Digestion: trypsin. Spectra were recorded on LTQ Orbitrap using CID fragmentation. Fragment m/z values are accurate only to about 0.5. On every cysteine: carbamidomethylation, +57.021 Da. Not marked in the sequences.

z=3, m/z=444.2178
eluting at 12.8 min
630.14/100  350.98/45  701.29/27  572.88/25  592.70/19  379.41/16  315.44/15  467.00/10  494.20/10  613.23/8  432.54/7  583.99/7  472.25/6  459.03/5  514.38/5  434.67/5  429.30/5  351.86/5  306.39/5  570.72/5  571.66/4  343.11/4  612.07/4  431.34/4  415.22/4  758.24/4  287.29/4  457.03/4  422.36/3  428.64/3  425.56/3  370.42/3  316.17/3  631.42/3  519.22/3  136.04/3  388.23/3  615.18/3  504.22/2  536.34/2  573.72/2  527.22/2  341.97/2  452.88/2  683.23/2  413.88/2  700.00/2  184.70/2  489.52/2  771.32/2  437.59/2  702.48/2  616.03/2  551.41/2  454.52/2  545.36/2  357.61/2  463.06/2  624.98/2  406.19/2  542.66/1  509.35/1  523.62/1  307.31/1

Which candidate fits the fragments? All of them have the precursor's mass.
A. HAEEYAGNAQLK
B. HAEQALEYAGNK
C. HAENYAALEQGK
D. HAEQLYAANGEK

Option: A; peptide: HAEEYAGNAQLK.

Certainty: 99%
Peaks accounted for: 136.04: imm. Y; 315.44: y6++ or b5++; 350.98: b6++ or y7++; 379.41: b7++; 388.23: y3; 432.54: y8++; 459.03: y4; 467.00: b4; 572.88: y5; 573.72: y5 iso1; 592.70: b11++; 630.14: y6 or b5; 701.29: y7; 702.48: y7 iso1; 758.24: b7